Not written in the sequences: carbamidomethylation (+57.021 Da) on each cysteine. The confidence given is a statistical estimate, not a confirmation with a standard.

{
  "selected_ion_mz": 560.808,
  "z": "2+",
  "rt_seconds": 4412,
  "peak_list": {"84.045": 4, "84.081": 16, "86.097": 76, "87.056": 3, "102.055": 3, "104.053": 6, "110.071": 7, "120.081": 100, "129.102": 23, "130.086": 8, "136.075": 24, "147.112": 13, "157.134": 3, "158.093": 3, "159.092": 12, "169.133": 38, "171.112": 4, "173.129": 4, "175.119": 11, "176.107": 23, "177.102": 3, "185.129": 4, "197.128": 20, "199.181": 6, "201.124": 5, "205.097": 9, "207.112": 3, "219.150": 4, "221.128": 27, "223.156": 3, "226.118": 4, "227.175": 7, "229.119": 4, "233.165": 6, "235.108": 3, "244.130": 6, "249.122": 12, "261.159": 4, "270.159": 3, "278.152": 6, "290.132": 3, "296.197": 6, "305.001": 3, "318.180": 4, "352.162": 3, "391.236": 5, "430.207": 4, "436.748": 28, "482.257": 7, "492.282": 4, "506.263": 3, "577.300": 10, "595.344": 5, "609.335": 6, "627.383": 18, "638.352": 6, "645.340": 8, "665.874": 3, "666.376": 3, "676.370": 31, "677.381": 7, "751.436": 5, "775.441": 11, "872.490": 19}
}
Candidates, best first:
1) FTPVVADLMK (confidence 99%)
PTMs: none; Chemical formula: C52H85N11O14S; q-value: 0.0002; Precursor neutral mass: 1119.601 Da; Stretches of unproven order: F1-T2
Labelled peaks:
- 147.112: y1
- 278.152: y2
- 391.236: y3
- 506.263: y4
- 577.300: y5
- 676.370: y6
- 775.441: y7
- 872.490: y8
- 436.748: y8^2+
- 249.122: b2
- 129.102: y1-H2O
- 130.086: y1-NH3
- 221.128: a2
- 318.180: a3
- 169.133: PV-CO internal
- 171.112: VA internal
- 197.128: PV internal
- 201.124: DL-CO internal
- 229.119: DL internal
- 296.197: PVV internal
- 482.257: PVVAD internal
- 595.344: PVVADL internal
- 84.081: Imm-K-NH3
- 86.097: Imm-L/I
- 104.053: Imm-M
- 120.081: Imm-F

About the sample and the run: enzyme=trypsin. Acquisition details: instrument Q Exactive HF-X, fragmentation HCD.